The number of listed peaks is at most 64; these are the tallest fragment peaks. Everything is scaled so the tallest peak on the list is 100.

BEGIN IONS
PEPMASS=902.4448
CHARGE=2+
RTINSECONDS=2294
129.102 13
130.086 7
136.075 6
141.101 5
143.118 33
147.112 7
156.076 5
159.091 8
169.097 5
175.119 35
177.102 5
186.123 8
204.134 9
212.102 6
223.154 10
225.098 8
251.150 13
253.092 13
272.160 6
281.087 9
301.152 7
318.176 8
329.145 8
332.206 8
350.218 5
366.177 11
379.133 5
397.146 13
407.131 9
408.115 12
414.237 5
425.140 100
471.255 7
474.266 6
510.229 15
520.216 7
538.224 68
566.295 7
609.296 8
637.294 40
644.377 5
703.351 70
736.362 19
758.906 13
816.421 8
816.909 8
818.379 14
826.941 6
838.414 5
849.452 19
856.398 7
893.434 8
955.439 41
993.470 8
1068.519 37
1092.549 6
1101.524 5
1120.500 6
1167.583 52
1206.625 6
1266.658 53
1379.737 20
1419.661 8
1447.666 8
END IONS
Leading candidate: [Carbamidomethyl]-DDHLVVLHDHYLDR
How sure: likely
Alternatives: D[Carbamidomethyl]DHLVVLHDHYLDR - unlikely
These differ only in where the modification sits.
Assigned peaks (best match):
- y1, 175.12
- y4, 566.30
- y5, 703.35
- y6, 818.38
- y7, 955.44
- y8, 1068.52
- y9, 1167.58
- y10, 1266.66
- y11, 1379.74
- y12²⁺, 758.91
- y13²⁺, 816.42
- b3, 425.14
- b4, 538.22
- b5, 637.29
- b6, 736.36
- b7, 849.45
- b9, 1101.52
- b3-H2O, 407.13
- b4-H2O, 520.22
- a3, 397.15
- a4, 510.23
- a5, 609.30
- p-H2O²⁺, 893.43
- internal HL-CO, 223.15
- internal DH-CO, 225.10
- internal HL, 251.15
- internal DH, 253.09
- internal HLV, 350.22
- internal DHL, 366.18
- immonium Y, 136.08

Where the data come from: The sample analysed here came from Escherichia coli. Proteins were digested with trypsin. Data were collected with HCD fragmentation on Q Exactive.